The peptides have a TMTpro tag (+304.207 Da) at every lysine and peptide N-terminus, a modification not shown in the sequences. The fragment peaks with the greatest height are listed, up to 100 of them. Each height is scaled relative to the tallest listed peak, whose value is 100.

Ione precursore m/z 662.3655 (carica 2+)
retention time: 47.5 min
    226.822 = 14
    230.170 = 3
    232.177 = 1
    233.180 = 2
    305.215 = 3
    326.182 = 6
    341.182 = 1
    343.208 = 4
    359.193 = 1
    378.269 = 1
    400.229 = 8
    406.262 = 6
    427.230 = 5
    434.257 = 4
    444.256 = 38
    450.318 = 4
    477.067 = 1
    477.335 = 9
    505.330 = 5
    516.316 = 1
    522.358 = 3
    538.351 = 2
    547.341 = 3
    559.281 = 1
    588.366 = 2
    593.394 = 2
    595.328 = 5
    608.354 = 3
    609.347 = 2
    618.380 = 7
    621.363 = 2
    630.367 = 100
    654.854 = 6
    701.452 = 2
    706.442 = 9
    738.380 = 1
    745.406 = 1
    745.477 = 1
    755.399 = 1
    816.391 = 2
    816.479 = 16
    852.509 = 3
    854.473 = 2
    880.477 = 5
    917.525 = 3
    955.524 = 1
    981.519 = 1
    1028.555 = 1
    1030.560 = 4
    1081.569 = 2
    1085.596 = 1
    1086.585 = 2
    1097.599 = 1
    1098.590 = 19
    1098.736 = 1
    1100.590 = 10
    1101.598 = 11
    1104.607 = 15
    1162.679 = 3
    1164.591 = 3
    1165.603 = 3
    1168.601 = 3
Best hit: TVM(+15.99)LDTPAR (confidence 99%)
Modified residues: oxidation on M3
Elemental formula: C50[13C]7H99N13[15N]2O18S
Theoretical neutral mass: 1322.7189 Da
Share of listed intensity explained: 55%
Bond coverage: 5 of 8
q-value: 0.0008
Taxon: Bdellovibrio bacteriovorus
Neutral mass: 1322.716 Da
Order not fixed by the main ion series: M3-L4, P7-R9
Identified fragments:
305.215 → intact tag
326.182 → y3-NH3
343.208 → y3
378.269 → a1
406.262 → b1
427.230 → y4-NH3
444.256 → y4
477.335 → a2
505.330 → b2
559.281 → y5
588.366 → b3-CH4SO
630.367 → precursor-CH4SO++
701.452 → b4-CH4SO
755.399 → y7-CH4SO
816.479 → b5-CH4SO
854.473 → y8-CH4SO
880.477 → b5
917.525 → b6-CH4SO
981.519 → b6

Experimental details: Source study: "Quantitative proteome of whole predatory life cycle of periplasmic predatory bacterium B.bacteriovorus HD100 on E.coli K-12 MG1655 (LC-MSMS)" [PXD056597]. The material is from Bdellovibrio bacteriovorus HD100. Sample details: strain: HD100 and K-12 MG1655; material: cell pellet; genotype: wild type; medium: Ca/HEPES buffer. Digestion: trypsin. Instrument for these spectra: Orbitrap Fusion Lumos.